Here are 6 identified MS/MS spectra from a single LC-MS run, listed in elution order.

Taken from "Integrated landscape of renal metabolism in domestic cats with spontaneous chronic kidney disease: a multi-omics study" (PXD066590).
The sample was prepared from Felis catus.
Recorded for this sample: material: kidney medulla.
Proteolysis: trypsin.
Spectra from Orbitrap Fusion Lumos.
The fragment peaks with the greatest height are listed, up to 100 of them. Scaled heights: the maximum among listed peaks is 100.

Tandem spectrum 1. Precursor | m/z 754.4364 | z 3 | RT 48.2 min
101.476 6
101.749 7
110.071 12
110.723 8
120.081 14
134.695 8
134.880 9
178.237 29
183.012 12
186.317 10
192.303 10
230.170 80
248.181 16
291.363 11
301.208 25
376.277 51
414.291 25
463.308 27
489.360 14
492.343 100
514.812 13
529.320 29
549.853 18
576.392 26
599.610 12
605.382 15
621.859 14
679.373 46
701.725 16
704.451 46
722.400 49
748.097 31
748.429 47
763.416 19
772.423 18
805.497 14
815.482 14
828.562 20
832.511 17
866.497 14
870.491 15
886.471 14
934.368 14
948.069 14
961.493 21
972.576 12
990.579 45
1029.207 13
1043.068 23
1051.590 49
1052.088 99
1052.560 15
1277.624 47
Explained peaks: y1 376.277 | y2 489.360 | y4++ 492.343 | y5++ 549.853 | y10++ 866.497 | b1 301.208 | b2 414.291 | b3 529.320 | b6 870.491 | b9 1277.624 | b11++ 886.471 | p-H2O+++ 748.097 | p-NH3+++ 748.429 | imm(H) 110.071 | intact tag 230.170
Proposed sequence: [+229.1629]-AIDNINYEDHK[+229.1629]LK[+229.1629] with an M+1 precursor (0.99)
Protein match: Complement factor B (CFB, A0ABI7YSR0)

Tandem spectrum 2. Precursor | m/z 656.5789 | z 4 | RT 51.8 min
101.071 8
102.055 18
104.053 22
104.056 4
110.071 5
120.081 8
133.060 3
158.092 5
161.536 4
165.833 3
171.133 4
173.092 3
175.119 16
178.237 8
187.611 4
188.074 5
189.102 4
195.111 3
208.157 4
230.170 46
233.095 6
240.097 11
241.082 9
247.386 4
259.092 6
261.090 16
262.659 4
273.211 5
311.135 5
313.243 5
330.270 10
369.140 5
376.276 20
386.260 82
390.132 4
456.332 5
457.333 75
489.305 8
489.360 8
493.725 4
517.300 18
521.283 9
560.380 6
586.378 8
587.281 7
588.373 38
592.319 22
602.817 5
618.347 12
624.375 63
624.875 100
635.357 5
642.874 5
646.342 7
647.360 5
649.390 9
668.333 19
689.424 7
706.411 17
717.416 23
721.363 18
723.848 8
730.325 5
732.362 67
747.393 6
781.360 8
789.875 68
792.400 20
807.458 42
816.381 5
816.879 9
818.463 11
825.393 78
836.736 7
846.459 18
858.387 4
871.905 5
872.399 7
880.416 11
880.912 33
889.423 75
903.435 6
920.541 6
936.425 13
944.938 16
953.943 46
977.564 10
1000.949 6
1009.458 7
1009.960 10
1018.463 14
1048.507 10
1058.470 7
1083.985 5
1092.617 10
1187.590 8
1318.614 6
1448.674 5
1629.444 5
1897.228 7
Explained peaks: y1 175.119 | y3++ 187.611 | y4 521.283 | y5 592.319 | y6 721.363 | y7 792.400 | y9 1048.507 | y10++ 602.817 | y11++ 668.333 | y12++ 732.362 | y13++ 789.875 | y14++ 825.393 | y15++ 889.423 | y16++ 953.943 | y17++ 1018.463 | y18++ 1083.985 | b2 457.333 | b3 588.373 | b4 717.416 | b5 846.459 | y1-NH3 158.092 | y8-NH3 903.435 | y10-NH3 1187.590 | y12-NH3++ 723.848 | y13-NH3++ 781.360 | y14-H2O++ 816.381 | y14-NH3++ 816.879 | y15-H2O++ 880.416 | y15-NH3++ 880.912 | y16-H2O++ 944.938 | y17-H2O++ 1009.458 | y17-NH3++ 1009.960 | a3 560.380 | a4 689.424 | a5 818.463 | ME-CO internal 233.095 | EE-H2O internal 241.082 | EE internal 259.092 | ME internal 261.090 | MEE internal 390.132 | K[+229.1629]M internal 489.305 | K[+229.1629]ME internal 618.347 | K[+229.1629]MEE internal 747.393 | imm(Q) 101.071 | imm(E) 102.055 | imm(M) 104.053 | imm(F) 120.081 | intact tag 230.170
Proposed sequence: VK[+229.1629]MEEQADQMRQQAEAFQAR (0.99)
Protein match: Apolipoprotein E (NOP53, A0ABI7Y5R7)

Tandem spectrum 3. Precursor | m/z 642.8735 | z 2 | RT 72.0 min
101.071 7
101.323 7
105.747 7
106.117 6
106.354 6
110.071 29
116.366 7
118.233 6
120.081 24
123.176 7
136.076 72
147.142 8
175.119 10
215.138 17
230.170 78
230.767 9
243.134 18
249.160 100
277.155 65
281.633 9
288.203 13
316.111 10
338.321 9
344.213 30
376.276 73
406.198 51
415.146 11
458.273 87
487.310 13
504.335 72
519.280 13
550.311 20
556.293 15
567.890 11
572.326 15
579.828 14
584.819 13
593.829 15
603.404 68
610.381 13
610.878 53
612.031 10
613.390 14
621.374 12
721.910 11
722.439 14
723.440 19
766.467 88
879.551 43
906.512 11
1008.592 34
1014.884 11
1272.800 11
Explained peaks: y1 376.276 | y2 504.335 | y3 603.404 | y4 766.467 | y5 879.551 | y6 1008.592 | b2 277.155 | b3 406.198 | b4 519.280 | y2-NH3 487.310 | a2 249.160 | IE-CO internal 215.138 | IE internal 243.134 | imm(Q) 101.071 | imm(Y) 136.076 | intact tag 230.170
Proposed sequence: YIEIYVQK[+229.1629] (0.99)

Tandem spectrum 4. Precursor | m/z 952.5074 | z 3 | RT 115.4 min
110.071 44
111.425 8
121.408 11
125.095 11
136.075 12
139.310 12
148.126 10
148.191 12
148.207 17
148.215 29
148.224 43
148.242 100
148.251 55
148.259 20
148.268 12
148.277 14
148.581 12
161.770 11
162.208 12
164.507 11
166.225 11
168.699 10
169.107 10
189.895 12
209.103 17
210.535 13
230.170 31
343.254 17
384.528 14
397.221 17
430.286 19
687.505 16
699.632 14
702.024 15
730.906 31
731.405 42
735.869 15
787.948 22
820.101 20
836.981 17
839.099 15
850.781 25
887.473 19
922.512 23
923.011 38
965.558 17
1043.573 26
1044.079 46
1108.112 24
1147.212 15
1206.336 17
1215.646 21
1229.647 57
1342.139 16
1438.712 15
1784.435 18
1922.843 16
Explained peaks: y4 397.221 | b1 343.254 | b2 430.286 | b7 887.473 | b10++ 730.906 | b12++ 836.981 | b14++ 922.512 | b16++ 1043.573 | imm(H) 110.071 | intact tag 230.170 | b10++ M+1 731.405 | b14++ M+1 923.011 | b16++ M+1 1044.079
Proposed sequence: [+229.1629]-LSPGTSDTK[+229.1629]DLVGNIEQNEHAGI with an M+2 precursor (0.85)
Protein match: Mannose receptor C-type 1 (MRC1, A0ABI7XE34)

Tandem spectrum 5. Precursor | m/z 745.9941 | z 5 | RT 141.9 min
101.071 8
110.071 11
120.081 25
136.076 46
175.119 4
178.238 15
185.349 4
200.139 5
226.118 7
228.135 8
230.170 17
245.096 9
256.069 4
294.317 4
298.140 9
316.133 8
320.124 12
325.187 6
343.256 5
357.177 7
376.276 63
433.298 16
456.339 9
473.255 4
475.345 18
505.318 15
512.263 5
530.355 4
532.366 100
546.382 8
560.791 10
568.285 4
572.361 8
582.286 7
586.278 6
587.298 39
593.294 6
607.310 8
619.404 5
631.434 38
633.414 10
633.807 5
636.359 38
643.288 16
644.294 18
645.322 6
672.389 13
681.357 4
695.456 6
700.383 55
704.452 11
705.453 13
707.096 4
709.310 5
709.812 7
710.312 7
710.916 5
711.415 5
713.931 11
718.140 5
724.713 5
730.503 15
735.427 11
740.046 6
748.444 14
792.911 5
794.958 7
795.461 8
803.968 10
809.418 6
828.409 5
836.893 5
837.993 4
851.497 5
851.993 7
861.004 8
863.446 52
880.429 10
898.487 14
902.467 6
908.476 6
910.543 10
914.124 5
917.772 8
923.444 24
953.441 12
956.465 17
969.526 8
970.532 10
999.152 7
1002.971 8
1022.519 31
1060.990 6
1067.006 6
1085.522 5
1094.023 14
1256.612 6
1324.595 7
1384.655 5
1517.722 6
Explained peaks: y1 376.276 | y2 475.345 | y3 532.366 | y4 631.434 | y5 730.503 | b3 473.255 | b4 587.298 | b5 700.383 | b6 863.446 | b12 1517.722 | b17++ 1094.023 | b21+++ 880.429 | b22++ 1384.655 | b22+++ 923.444 | b23+++ 956.465 | b24+++ 999.152 | a5 672.389 | NI-CO internal 200.139 | PQ internal 226.118 | NI internal 228.135 | PAE internal 298.140 | PQV internal 325.187 | ENI internal 357.177 | PQVQE internal 582.286 | PQVQEV internal 681.357 | imm(Q) 101.071 | imm(H) 110.071 | imm(F) 120.081 | imm(Y) 136.076 | intact tag 230.170
Proposed sequence: [+229.1629]-GGENIYPAELEDFFHTHPQVQEVQVVGVK[+229.1629] with an M+1 precursor (0.99)
Protein match: Medium-chain acyl-CoA ligase ACSF2, mitochondrial (ACSF2, A0ABI8ADC0)

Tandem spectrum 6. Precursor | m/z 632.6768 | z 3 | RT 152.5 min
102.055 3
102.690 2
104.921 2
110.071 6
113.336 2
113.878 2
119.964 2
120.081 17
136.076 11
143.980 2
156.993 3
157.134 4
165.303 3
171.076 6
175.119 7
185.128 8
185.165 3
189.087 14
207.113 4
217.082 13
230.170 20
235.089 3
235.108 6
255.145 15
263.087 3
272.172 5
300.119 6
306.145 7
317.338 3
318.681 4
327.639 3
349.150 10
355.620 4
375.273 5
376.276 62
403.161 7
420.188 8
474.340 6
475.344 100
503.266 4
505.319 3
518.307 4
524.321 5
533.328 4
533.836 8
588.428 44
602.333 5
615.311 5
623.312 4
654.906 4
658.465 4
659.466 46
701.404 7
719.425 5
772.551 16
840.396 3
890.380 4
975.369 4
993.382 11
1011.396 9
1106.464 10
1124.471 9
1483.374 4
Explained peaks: y1 376.276 | y2 475.344 | y3 588.428 | y4 659.466 | y5 772.551 | b2 217.082 | b10 1011.396 | b11 1124.471 | b3-H2O 300.119 | b10-H2O 993.382 | b11-H2O 1106.464 | a2 189.087 | AL-CO internal 157.134 | AL internal 185.128 | SF-CO internal 207.113 | SF internal 235.108 | imm(E) 102.055 | imm(F) 120.081 | intact tag 230.170
Proposed sequence: SETSGSFEDALLAIVK[+229.1629] (0.90)
Protein match: Annexin (ANXA5, A0ABI7ZFW7)